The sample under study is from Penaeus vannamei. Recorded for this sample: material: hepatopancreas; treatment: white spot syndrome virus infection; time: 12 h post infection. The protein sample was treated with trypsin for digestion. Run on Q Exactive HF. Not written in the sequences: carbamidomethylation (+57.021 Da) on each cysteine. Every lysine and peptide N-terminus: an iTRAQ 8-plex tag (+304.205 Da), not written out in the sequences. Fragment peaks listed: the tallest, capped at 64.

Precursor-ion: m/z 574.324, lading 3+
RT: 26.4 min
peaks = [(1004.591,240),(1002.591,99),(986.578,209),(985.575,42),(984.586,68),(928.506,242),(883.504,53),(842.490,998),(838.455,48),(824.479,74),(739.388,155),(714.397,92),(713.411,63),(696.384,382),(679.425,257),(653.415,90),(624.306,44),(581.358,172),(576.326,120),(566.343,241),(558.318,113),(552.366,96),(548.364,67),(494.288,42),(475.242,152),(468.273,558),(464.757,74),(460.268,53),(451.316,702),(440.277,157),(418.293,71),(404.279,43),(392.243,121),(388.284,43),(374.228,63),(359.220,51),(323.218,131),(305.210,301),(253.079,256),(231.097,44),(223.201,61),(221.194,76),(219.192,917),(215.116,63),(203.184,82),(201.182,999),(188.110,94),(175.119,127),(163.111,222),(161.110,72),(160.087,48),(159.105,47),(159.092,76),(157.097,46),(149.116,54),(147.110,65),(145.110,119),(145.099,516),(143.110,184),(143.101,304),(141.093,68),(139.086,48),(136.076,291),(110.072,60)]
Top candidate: SPSYVTETTK
Reliability: confident
Alternatives: n/a
Molecular formula: C62[13C]14H125N17[15N]2O25
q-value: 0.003
From protein: alcohol dehydrogenase (C7M84_022645, A0A3R7MJ98)
Location: 142-151
Neutral mass: 1719.950 Da
Matched peaks:
451.316 y1
305.210 whole tag
136.076 imm Y
739.388 b4
392.243 b1
576.326 b3
558.318 b3-H2O
552.366 y2
653.415 y3
883.504 y5
838.455 b5